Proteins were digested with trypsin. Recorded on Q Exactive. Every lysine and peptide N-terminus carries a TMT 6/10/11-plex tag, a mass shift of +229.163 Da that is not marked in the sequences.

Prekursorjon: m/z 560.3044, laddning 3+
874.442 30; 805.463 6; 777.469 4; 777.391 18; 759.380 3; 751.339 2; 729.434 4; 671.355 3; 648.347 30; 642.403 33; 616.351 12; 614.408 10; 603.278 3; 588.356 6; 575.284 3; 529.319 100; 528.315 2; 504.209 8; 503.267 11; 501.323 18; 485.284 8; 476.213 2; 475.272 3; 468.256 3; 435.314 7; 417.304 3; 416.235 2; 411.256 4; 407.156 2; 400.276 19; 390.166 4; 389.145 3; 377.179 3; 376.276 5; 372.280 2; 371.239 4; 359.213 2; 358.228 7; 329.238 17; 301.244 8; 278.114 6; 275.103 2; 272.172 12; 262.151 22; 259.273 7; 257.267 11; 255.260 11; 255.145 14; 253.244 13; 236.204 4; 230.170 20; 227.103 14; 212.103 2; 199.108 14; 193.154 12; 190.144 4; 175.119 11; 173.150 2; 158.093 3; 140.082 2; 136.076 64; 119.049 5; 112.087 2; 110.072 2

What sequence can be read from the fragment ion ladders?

Neutral mass 1677.891 Da (precursor m/z 560.3044, 3+).

The y ladder begins at 19.018 (water plus a proton) and is read from the C-terminus:
y1 175.119: +156.101 = R
y2 272.172: +97.053 = P
y3 371.239: +99.067 = V
y4 485.284: +114.045 = N
y5 648.347: +163.063 = Y
y6 777.391: +129.044 = E
y7 874.442: +97.051 = P
Subtract the last y ion from the whole peptide (MH+): 804.46 = an unresolved gap

The b series goes from the N-terminus, and its starting value is a proton (1.007):
b1 329.238: +328.231 = V with the terminal +229.16
b2 400.276: +71.038 = A
b3 529.319: +129.043 = E
b4 642.403: +113.084 = L/I
b5 805.463: +163.060 = Y

Matched to VAELYPEYNVPR, 1677.893 Da calc. These steps cannot tell L from I.

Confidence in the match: very strong
Fragment assignments: 529.319 -> b3; 136.076 -> Y immonium; 642.403 -> b4; 648.347 -> y5; 874.442 -> y7; 230.170 -> tag ion; 400.276 -> b2; 777.391 -> y6; 501.323 -> a3; 329.238 -> b1; 255.145 -> y2-NH3; 199.108 -> int PE-CO; 227.103 -> int PE; 272.172 -> y2; 175.119 -> y1; 614.408 -> a4; 504.209 -> int PEYN; 485.284 -> y4; 301.244 -> a1; 278.114 -> int YN; 805.463 -> b5; 390.166 -> int YPE; 371.239 -> y3; 777.469 -> a5; 158.093 -> y1-NH3; 603.278 -> int PEYNV; 759.380 -> y6-H2O; 389.145 -> int EYN-H2O; 468.256 -> y4-NH3; 377.179 -> int YNV; 372.280 -> a2; 407.156 -> int EYN; 112.087 -> R-NH3 immonium